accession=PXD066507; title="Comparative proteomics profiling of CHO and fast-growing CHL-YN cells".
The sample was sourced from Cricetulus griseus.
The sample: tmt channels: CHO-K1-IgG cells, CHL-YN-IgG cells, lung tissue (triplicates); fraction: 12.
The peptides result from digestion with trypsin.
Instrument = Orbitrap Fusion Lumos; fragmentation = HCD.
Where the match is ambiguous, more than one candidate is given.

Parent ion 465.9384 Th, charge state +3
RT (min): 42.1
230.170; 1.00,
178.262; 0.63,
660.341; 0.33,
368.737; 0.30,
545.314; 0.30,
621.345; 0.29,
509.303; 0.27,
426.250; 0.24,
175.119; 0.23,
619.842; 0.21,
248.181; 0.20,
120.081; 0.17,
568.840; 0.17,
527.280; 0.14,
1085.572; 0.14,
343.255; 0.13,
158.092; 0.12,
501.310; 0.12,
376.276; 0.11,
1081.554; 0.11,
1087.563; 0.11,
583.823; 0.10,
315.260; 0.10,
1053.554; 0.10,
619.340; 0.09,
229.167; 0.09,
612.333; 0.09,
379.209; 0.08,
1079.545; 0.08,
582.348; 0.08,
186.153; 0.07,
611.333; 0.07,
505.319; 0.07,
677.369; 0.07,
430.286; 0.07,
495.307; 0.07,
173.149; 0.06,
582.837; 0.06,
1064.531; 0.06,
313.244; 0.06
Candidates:
1. [TMT6plex]-ISDDK[TMT6plex]FGR 99%
Elemental formula: C56[13C]8H104N14[15N]2O18; Precursor error: +0.7 ppm; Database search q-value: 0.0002; Stretches of unproven order: none
Matched peaks: 120.081: immonium F | 158.092: y1-NH3 | 175.119: y1 | 230.170: intact tag | 315.260: a1 | 343.255: b1 | 368.737: y4 2+ | 379.209: y3 | 426.250: y5 2+ | 430.286: b2 | 509.303: b5 2+ | 527.280: y7 2+ | 545.314: b3 | 582.837: b6 2+ | 660.341: b4 | 1053.554: y7